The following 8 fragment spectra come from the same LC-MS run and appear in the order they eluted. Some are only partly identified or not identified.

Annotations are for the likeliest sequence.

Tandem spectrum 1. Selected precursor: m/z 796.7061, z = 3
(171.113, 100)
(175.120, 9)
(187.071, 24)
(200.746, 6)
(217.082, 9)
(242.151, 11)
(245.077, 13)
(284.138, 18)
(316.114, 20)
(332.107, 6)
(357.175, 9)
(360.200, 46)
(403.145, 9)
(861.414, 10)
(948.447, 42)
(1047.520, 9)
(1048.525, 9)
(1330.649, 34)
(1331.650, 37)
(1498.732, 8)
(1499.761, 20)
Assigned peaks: 175.12 y1, 360.20 y3, 861.41 y8, 948.45 y9, 1047.52 y10, 1330.65 y12, 1498.73 y14, 171.11 b2, 242.15 b3, 357.18 b4, 187.07 int(AD), 217.08 int(ES), 245.08 int(DE), 284.14 int(PW), 316.11 int(ADE), 332.11 int(DES), 403.15 int(ADES), 1048.53 y10 isotope, 1331.65 y12 isotope
Best match: AVADESSETPAPWVSSNGKDGQR, 90%

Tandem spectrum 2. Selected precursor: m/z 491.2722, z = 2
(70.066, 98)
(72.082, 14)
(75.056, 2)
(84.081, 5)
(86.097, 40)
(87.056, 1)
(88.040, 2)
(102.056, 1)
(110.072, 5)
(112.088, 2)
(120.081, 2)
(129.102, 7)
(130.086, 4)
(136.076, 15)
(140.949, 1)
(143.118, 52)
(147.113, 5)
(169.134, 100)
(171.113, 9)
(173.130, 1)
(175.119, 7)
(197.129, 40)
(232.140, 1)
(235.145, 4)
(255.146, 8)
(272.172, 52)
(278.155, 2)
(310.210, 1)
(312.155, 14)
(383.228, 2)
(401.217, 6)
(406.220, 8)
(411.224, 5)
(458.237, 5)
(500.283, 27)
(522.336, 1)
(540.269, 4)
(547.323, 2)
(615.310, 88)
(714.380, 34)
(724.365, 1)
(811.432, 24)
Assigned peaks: 175.12 y1, 272.17 y2, 401.22 y3, 500.28 y4, 615.31 y5, 714.38 y6, 811.43 y7, 406.22 y7++, 171.11 b2, 255.15 y2-NH3, 143.12 a2, 169.13 int(PV-CO), 197.13 int(PV), 310.21 int(IPV), 312.16 int(PVD), 411.22 int(PVDV), 540.27 int(PVDVE), 70.07 imm. P, 72.08 imm. V, 86.10 imm. L/I, 88.04 imm. D, 102.06 imm. E, 112.09 imm. R-NH3
Best match: GIPVDVEPR, 99%

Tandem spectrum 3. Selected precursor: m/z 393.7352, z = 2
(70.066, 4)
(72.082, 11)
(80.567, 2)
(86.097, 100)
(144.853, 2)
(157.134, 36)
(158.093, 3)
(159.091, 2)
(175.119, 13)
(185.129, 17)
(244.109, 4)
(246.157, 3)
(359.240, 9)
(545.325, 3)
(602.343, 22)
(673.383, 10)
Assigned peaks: 175.12 y1, 246.16 y2, 359.24 y3, 545.33 y4, 602.34 y5, 673.38 y6, 185.13 b2, 158.09 y1-NH3, 157.13 a2, 244.11 int(GW), 86.10 imm. L/I, 159.09 imm. W
Best match: LAGWLAR, 99%

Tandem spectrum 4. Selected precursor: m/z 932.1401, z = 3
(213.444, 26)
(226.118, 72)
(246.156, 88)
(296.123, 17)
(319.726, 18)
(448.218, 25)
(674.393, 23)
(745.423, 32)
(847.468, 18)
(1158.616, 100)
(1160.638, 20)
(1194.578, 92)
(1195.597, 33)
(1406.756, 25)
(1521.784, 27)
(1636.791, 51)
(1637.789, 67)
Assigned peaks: 246.16 y2, 448.22 y4, 674.39 y6, 745.42 y7, 1158.62 y11, 1194.58 b10, 1406.76 b12, 1521.78 b13, 1636.79 b14, 226.12 int(PQ), 1637.79 b14 isotope
Best match: FGTLFDREVEIVDDPQSTALLSDAR, 60% or FGTLFDREVEVVDEPQSTALLSDAR, 30%

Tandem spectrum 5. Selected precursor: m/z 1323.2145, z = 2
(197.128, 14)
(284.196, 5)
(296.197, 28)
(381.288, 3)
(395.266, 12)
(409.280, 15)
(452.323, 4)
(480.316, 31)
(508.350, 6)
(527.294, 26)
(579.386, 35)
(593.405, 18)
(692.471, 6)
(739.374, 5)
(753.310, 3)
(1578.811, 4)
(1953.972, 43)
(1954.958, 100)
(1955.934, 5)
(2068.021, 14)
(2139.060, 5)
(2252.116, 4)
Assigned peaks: 527.29 y5, 739.37 y7, 1578.81 y16, 1953.97 y19, 197.13 b2, 296.20 b3, 395.27 b4, 508.35 b5, 579.39 b6, 692.47 b7, 284.20 int(VLA), 409.28 int(PVVL), 480.32 int(PVVLA), 593.41 int(PVVLAI)
Best match: VPVVLAIPYDVAALEAGEVPDAPSPR, 90%

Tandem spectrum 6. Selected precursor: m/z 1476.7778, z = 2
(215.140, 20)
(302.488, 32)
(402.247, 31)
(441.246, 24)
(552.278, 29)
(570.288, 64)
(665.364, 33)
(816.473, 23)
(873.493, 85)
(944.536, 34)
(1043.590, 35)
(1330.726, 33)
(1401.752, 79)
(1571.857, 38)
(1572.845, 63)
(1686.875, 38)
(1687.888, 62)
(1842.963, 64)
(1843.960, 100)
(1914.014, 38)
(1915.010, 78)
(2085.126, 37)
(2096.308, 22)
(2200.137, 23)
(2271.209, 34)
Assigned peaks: 402.25 y3, 816.47 y7, 873.49 y8, 944.54 y9, 1043.59 y10, 1330.73 y13, 1401.75 y14, 1571.86 y16, 1686.88 y17, 1842.96 y19, 1914.01 y20, 570.29 b5, 552.28 b5-H2O, 665.36 b6-H2O, 215.14 a2, 441.25 int(LAQQ), 1687.89 y17 isotope, 1843.96 y19 isotope, 1915.01 y20 isotope
Best match: ELAQQIADGLAGVDGIASAEVAGPGFINIR, 90%

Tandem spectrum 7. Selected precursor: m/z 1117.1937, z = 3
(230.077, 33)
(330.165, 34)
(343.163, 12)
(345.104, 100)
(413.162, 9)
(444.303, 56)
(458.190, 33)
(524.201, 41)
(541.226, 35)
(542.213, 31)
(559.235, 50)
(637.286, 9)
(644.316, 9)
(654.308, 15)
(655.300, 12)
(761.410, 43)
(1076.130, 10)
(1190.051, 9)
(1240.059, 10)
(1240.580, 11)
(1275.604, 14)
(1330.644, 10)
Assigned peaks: 444.30 y3, 761.41 y6, 1275.60 y23++, 330.17 b3, 559.24 b5, 541.23 b5-H2O, 542.21 b5-NH3, 654.31 b6-H2O, 655.30 b6-NH3, 230.08 int(DN), 343.16 int(IDN), 345.10 int(DND), 458.19 int(IDND)
Best match: TIDNDLQATDYSFGFDTAVNIATDAMDRLR, 60%

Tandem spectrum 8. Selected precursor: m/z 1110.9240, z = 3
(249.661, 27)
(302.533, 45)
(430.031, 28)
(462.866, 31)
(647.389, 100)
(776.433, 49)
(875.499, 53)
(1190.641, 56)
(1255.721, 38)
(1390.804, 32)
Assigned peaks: 647.39 y5, 776.43 y6, 875.50 y7, 1190.64 y10, 1255.72 b13
Best match: FRGGPVGLSTLAVAVGEEAETVESVVEPYLVR, 60%

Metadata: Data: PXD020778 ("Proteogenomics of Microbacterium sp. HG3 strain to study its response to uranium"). Taxon: Microbacterium sp. The sample: strain: HG3. Protein cleavage by trypsin. Acquisition was done on Q Exactive HF.